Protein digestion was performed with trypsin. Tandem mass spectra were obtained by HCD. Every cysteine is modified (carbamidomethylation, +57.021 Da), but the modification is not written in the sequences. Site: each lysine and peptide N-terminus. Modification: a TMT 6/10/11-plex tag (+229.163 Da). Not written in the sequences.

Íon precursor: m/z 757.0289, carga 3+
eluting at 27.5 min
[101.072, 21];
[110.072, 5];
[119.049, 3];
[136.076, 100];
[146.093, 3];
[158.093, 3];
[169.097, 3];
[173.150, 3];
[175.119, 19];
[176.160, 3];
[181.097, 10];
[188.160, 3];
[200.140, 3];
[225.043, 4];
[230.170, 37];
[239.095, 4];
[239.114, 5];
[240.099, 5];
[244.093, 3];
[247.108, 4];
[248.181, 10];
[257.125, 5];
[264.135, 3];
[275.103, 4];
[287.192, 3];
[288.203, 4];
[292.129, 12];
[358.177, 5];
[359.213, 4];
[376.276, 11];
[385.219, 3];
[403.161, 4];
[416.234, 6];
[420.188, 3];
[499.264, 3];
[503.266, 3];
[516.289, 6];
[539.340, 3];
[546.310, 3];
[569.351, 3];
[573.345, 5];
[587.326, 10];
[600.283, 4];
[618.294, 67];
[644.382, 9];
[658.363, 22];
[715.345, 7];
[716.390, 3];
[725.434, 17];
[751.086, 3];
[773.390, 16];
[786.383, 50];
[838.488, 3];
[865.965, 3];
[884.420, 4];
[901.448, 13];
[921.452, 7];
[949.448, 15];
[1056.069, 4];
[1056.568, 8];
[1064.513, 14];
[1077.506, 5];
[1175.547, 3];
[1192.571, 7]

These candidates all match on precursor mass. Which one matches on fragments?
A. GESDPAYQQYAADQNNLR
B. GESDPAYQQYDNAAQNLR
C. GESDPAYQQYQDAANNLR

Answer: C
Matched ions (b and y): 14 for A, 13 for B and 17 for C.

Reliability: secure, 99%
Assigned peaks:
101.072	immonium Q
136.076	immonium Y
158.093	y1-NH3
169.097	internal PA
175.119	y1
230.170	tag ion
244.093	internal QD
257.125	internal QQ
264.135	internal YQ-CO
287.192	b1
288.203	y2
292.129	internal YQ
385.219	y3-NH3
416.234	b2
420.188	internal YQQ
499.264	y4-NH3
503.266	b3
516.289	y4
587.326	y5
600.283	b4-H2O
618.294	b4
658.363	y6
715.345	b5
773.390	y7
786.383	b6
884.420	y8-NH3
901.448	y8
921.452	a7
949.448	b7
1064.513	y9
1077.506	b8
1175.547	y10-NH3
1192.571	y10